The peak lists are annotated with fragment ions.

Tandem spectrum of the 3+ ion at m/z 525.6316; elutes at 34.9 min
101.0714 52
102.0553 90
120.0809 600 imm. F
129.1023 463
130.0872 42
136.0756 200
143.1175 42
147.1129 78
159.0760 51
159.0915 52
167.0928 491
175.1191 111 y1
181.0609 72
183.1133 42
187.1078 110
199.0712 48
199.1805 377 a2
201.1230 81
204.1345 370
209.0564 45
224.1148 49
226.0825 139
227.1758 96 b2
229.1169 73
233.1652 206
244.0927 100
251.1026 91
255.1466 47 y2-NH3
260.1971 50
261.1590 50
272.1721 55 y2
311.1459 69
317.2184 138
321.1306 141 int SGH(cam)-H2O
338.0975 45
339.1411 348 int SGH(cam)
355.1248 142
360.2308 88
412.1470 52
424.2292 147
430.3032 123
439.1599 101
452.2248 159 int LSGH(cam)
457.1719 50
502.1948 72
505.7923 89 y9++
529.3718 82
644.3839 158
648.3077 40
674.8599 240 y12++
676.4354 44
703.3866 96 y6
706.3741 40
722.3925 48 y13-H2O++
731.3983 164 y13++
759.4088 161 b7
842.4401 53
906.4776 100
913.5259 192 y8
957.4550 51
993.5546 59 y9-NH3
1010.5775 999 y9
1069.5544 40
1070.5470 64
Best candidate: ILSGH(cam)PPLGFLNPR
Reliability: 70%
Other possibilities: none of these - 30%
Observed mass: 1573.873 Da

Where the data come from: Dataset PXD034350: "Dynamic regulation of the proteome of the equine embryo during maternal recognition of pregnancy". Sample origin: Equus caballus. The study examines how the proteome and transcriptome of the equine embryo change during maternal recognition of pregnancy. Embryos were collected by uterine flushing from mares on days 10 to 13 after ovulation, and proteins were compared mainly between small (≤5 mm) and large (≥7 mm) embryos. Experimental condition: material: embryo (conceptus). Protein cleavage by trypsin. Peptides were fragmented with HCD and the spectra were recorded on Q Exactive HF.